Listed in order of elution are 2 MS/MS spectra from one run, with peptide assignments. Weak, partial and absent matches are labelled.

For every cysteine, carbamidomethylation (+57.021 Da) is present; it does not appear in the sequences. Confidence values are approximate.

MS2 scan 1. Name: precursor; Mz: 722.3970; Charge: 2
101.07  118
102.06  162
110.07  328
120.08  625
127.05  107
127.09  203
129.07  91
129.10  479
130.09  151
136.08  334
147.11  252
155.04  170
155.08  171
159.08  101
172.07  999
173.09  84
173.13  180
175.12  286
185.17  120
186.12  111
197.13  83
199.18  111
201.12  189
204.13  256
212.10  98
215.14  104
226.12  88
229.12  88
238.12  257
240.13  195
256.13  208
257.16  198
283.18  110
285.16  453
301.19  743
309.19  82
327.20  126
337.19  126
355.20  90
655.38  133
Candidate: GNLIVEYPGTVPGK (probable, 85%)
Identified fragments:
102.06: Imm-E
127.09: internal-PG-CO
129.10: y1-H2O
130.09: y1-NH3
136.08: Imm-Y
147.11: y1
155.04: b2-NH3
155.08: internal-PG
159.08: internal-GT
172.07: b2
173.13: internal-TV-CO
186.12: y2-H2O
197.13: internal-VP
201.12: internal-TV
204.13: y2
229.12: internal-VE
238.12: internal-PGT-H2O
256.13: internal-PGT
257.16: a3
283.18: y3-H2O
285.16: b3
301.19: y3
355.20: internal-PGTV
655.38: y7

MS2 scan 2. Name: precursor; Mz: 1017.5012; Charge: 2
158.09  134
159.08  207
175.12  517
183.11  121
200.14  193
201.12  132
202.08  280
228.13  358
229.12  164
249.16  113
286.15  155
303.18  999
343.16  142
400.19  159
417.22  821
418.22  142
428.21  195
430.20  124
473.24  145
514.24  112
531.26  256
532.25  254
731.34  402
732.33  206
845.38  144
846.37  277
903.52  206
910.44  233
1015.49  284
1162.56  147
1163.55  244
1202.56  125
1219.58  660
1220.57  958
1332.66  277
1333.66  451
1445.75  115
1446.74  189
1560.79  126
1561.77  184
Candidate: not identified
Some peaks fit a peptide that may have been co-isolated: ASSNLDLLGFGINAENNQR (2+), giving b2 159.08, y1 175.12, y2 303.18, y3 417.22, b5 473.24, y4 531.26, y6 731.34, y7 845.38, y9 1015.49, y10 1162.56, y11 1219.58, y12 1332.66, y13 1445.75

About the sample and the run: The digesting enzyme was trypsin. These are HCD spectra.